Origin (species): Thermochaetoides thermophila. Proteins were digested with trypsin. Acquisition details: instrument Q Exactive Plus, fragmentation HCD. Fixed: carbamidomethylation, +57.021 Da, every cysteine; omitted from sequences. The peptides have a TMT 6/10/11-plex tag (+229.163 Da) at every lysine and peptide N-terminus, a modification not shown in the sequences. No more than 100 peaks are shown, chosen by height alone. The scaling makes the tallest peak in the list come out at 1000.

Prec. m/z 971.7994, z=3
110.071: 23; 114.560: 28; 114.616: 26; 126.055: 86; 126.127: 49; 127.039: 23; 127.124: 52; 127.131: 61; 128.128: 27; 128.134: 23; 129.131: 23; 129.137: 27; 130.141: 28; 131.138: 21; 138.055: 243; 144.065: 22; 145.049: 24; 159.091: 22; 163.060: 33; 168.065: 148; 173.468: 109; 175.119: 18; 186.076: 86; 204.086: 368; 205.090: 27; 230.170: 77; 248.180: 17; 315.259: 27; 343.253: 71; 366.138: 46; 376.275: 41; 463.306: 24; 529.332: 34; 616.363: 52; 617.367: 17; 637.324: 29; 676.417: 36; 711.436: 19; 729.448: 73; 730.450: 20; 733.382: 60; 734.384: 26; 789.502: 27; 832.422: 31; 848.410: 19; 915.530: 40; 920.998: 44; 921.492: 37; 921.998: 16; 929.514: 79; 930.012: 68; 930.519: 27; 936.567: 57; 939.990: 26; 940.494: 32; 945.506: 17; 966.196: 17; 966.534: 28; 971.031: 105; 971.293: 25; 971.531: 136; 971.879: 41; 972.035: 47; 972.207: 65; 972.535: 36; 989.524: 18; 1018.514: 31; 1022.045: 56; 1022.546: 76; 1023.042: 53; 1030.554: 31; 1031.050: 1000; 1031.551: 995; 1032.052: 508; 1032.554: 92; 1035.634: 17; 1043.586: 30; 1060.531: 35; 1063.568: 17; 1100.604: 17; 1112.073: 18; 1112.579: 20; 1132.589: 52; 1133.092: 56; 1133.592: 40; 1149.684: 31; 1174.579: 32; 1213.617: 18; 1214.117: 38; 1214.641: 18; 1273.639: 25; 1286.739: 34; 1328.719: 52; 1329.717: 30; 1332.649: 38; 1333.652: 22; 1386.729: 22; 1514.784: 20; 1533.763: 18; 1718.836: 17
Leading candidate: LWSIWQGLDIQN(HexNAc2Hex4)R as its M+1 isotope (confidence 90%)
Modifications: an N-glycan of composition HexNAc2Hex4 on N12
Chemical formula: C123[13C]4H199N24[15N]O52
Calculated mass: 2911.3800 Da
Backbone bonds with an ion: 9 of 12
Source protein: Tyrosinase copper-binding domain-containing protein (CTHT_0047000, G0S9S6)
Fragment matches: reporter (126.13), reporter (127.12), reporter (127.13), reporter (128.13), reporter (128.13), reporter (129.13), reporter (129.14), reporter (130.14), reporter (131.14), ox HexNAc fragment (138.06), ox HexNAc fragment (144.07), imm. W (159.09), ox HexNAc-2H2O (168.07), y1 (175.12), ox HexNAc-H2O (186.08), ox HexNAc (204.09), ox HexNAc iso1 (205.09), cleaved tag (230.17), a1 (315.26), b1 (343.25), ox HexHexNAc (366.14), b2 (529.33), b3 (616.36), b3 iso1 (617.37), b4-18 (711.44), b4 (729.45), b4 iso1 (730.45), b5 (915.53), Y0^2 (929.51), Y0^2 iso1 (930.01), Y0^2 iso2 (930.52), Y1^2 (1031.05), Y1^2 iso1 (1031.55), Y1^2 iso2 (1032.05), Y1^2 iso3 (1032.55), b6 (1043.59), b7 (1100.60), Y2^2 (1132.59), Y2^2 iso1 (1133.09), Y2^2 iso2 (1133.59), Y3^2 (1213.62), Y3^2 iso1 (1214.12), b9 (1328.72), b9 iso1 (1329.72)